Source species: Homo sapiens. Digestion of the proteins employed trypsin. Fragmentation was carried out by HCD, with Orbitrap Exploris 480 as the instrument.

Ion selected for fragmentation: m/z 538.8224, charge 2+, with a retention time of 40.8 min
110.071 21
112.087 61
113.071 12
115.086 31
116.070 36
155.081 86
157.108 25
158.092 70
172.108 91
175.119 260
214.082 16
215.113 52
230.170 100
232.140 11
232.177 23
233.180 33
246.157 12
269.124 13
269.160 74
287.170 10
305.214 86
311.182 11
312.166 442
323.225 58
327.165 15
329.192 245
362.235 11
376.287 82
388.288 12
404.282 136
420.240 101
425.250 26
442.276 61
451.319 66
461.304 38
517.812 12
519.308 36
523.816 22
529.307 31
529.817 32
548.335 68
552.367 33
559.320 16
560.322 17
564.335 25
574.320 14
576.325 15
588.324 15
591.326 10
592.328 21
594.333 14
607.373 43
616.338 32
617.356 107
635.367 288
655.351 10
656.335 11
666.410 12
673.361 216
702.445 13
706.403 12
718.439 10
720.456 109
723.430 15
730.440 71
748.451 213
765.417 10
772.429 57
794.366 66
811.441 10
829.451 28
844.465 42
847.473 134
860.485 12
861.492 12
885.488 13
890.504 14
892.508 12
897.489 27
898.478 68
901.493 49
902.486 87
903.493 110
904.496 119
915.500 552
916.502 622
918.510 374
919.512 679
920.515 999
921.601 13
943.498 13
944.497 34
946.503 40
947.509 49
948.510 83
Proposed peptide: [+304.2071]-VGSSLPGR
Estimated confidence: 99%
Not ruled out: none in contention
Precursor error: -0.7 ppm
Share of listed intensity explained: 34%
Bond coverage: 7 of 7
Source protein: Basement membrane-specific heparan sulfate proteoglycan core protein (HSPG2, P98160)
Protein positions: 3335-3342
Precursor neutral mass: 1075.630 Da
Matched peaks:
- imm R-17, 112.087
- y1-18, 157.108
- y1-17, 158.092
- y1, 175.119
- y2-17, 215.113
- y2, 232.140
- intact tag, 305.214
- y3-18, 311.182
- y3-17, 312.166
- y3, 329.192
- a1, 376.287
- b1, 404.282
- y4-17, 425.250
- y4, 442.276
- b2, 461.304
- y5, 529.307
- p-18^2, 529.817
- b3, 548.335
- a4, 607.373
- y6, 616.338
- b4-18, 617.356
- b4, 635.367
- y7-18, 655.351
- y7-17, 656.335
- y7, 673.361
- a5, 720.456
- b5-18, 730.440
- b5, 748.451